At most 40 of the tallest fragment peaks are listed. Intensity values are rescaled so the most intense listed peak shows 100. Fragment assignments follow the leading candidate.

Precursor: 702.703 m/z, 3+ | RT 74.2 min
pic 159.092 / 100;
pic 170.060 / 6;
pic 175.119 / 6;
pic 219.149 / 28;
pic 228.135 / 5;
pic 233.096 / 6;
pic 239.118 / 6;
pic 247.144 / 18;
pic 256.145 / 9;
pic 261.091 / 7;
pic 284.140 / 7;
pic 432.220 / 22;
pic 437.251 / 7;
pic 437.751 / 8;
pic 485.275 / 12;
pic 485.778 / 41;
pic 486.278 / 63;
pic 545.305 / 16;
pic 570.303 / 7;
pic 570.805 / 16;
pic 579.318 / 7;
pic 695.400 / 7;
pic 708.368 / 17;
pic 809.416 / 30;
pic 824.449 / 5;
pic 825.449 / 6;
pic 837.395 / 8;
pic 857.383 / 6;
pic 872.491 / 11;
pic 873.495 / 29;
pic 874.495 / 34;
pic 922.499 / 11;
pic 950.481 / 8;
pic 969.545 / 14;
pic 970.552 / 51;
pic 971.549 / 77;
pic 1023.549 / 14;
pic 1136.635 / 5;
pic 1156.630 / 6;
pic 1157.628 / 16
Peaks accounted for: 175.12 is y1 +R, 432.22 is y4 +GAE, 545.31 is y5 +L, 708.37 is y6 +Y, 809.42 is y7 +T, 922.50 is y8 +L, 1023.55 is y9 +T, 1136.64 is y10 +L, 261.09 is b2 +EM, 857.38 is b8, 233.10 is a2
First choice: EMLNPNSALLTLTYLGAER
Match probability: 0.99
Next best: nothing close
Calculated mass: 2105.0827 Da
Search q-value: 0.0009
Organism: Photorhabdus laumondii
Neutral mass: 2105.087 Da

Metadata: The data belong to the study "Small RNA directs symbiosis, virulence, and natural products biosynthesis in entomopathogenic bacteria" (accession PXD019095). The sample originates from Photorhabdus laumondii. Proteolytic enzyme: trypsin. The experiment used Q Exactive as its mass spectrometer.